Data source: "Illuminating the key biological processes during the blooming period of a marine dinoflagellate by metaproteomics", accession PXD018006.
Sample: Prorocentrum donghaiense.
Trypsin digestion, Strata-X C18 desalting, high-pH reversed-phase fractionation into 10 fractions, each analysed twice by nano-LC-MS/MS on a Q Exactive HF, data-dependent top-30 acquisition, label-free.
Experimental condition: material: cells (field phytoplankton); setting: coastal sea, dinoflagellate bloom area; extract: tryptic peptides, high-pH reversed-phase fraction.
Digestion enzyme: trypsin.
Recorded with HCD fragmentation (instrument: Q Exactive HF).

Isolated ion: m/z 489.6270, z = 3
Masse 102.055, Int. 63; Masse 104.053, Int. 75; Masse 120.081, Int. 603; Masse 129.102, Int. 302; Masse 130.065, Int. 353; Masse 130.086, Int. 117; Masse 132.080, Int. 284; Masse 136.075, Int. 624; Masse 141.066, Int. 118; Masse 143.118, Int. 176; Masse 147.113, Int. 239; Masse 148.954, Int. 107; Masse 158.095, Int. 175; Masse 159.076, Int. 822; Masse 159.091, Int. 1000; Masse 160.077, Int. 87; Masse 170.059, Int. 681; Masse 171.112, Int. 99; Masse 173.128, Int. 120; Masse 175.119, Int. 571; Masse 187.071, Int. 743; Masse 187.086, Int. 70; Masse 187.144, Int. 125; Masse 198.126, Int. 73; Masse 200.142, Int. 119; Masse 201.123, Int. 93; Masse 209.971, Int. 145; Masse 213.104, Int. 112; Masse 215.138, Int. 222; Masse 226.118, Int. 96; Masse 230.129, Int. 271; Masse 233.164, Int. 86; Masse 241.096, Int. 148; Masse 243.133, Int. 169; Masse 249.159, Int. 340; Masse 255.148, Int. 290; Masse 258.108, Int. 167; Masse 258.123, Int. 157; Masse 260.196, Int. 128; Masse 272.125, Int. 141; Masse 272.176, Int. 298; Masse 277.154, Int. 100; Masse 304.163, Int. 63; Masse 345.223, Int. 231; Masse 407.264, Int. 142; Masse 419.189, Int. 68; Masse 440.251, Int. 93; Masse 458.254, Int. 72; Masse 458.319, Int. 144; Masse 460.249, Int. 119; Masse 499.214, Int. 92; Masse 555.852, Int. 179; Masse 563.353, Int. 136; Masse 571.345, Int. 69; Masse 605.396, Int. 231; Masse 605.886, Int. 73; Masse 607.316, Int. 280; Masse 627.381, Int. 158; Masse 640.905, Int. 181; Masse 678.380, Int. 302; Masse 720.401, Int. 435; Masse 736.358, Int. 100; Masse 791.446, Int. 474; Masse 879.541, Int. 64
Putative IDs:
1. DAAVTLLRPLLER	near certain
Elemental formula: C65H115N19O19
Calculated monoisotopic mass: 1465.8617 Da
Stretches of unproven order: D1-A2, T5-R8, P9-L11
Assigned peaks:
  102.055 imm(E)
  159.076 a2
  175.119 y1
  187.071 b2
  258.108 b3
  304.163 y2
  555.852 y9++
  627.381 y5
  640.905 y11++
  879.541 y7-NH3